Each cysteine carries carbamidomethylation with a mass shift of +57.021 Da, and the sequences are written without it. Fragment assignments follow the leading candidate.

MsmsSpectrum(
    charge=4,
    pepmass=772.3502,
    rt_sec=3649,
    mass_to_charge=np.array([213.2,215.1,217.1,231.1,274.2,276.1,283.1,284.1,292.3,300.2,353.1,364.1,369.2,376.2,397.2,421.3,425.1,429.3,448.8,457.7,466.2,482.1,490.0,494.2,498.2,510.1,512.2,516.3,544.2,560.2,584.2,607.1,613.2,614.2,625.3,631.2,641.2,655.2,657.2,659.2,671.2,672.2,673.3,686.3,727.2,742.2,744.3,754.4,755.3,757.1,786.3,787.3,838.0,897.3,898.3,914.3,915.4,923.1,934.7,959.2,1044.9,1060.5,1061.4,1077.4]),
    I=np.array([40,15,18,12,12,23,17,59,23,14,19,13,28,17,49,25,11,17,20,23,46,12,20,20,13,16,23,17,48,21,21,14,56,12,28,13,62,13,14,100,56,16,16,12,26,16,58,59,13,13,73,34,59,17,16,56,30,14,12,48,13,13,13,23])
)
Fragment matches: {"y2 +VR": 274.2, "y3 +F": 421.3, "y4 +Y": 584.2, "y5 +S": 671.2, "y6 +D": 786.3, "y7 +Q": 914.3, "y7 2+": 457.7, "y8 +Y": 1077.4, "b2 +LT": 215.1, "b4 +CD": 490.0, "b13 2+": 742.2, "y5 isotope": 672.2, "y6 isotope": 787.3, "y7 isotope": 915.4}
Proposed peptide: LTCDLTADDLHDLYSEFYQDSYFVR (confidence 99%)
Modifications: only the fixed ones
Formula: C138H196N32O47S
Calculated monoisotopic mass: 3085.3651 Da
Precursor error: +2.1 ppm
Cleavages seen: 10 of 24
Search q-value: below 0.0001
Protein match: N-acetyl-gamma-glutamyl-phosphate reductase (argC, P23715)
Protein positions: 249-273
Precursor neutral mass: 3085.372 Da
Order taken from the database: L1-T2, C3-D4, L5-L13, Y14-F17, V24-R25

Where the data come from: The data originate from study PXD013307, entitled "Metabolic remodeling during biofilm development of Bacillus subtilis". Species: Bacillus subtilis subsp. subtilis NCIB 3610 = ATCC 6051 = DSM 10. Conditions of this sample: strain: NCIB 3610; material: pellicle biofilm cells; time: 28 h. Proteolysis was carried out with trypsin. Fragmentation = HCD. MS2 resolution: low (0.5 m/z tolerance).